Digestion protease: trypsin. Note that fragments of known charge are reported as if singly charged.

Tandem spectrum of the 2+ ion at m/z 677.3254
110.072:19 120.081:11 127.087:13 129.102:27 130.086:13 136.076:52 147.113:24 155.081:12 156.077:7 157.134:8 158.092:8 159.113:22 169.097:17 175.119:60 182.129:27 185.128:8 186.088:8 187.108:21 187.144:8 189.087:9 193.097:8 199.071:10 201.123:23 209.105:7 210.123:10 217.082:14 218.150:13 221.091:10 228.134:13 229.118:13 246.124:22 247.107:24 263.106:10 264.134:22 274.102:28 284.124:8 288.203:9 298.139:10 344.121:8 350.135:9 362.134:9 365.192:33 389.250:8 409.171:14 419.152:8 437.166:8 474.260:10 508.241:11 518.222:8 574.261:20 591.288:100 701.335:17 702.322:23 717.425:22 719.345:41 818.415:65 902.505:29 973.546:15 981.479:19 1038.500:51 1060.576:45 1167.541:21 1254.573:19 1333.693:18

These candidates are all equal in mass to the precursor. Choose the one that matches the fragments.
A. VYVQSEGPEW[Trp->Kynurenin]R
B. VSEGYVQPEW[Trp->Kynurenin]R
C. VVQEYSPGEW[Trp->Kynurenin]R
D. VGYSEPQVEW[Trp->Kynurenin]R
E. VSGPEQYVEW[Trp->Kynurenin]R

Answer: B
Matched b and y ion counts: 4 for A, 10 for B, 3 for C, 4 for D and 5 for E.

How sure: 90%
Fragment ions:
mz,ion
175.119,y1
365.192,y2
591.288,y4
719.345,y5
818.415,y6
981.479,y7
1038.500,y8
1167.541,y9
1254.573,y10
187.108,b2
158.092,y1-NH3
574.261,y4-NH3
701.335,y5-H2O
702.322,y5-NH3
169.097,b2-H2O
298.139,b3-H2O
518.222,b5-H2O
159.113,a2
189.087,SE-CO internal
193.097,GY-CO internal
199.071,SE-H2O internal
217.082,SE internal
221.091,GY internal
228.134,VQ internal
274.102,SEG internal
350.135,EGY internal
437.166,SEGY internal
136.076,imm(Y)